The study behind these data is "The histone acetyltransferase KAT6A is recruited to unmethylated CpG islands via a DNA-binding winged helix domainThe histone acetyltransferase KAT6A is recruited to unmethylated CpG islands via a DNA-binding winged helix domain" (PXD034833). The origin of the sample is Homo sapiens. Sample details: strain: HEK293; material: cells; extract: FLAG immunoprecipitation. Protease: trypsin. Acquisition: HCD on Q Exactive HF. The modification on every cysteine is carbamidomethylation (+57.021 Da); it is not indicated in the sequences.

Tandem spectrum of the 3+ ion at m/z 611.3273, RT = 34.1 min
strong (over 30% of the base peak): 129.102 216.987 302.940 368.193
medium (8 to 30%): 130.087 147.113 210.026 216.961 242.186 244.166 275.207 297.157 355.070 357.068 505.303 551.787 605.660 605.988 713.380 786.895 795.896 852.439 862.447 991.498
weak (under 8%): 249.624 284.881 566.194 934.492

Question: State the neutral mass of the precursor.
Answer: (m/z − 1.00728) × 3 = 1830.960 Da.

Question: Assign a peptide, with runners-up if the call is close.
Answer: KIEQVDKEDEITEKK
Estimated confidence: near certain

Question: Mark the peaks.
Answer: 129.102: y1-H2O, 852.439: y14²⁺, 147.113: y1, 795.896: y13²⁺, 130.087: y1-NH3, 505.303: y4, 786.895: y13-H2O²⁺, 605.660: precursor-NH3³⁺, 713.380: b6, 242.186: b2, 275.207: y2, 991.498: y8, 862.447: y7, 551.787: y9-NH3²⁺

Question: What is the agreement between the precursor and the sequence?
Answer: Calculated m/z: 611.3264; error: +1.4 ppm.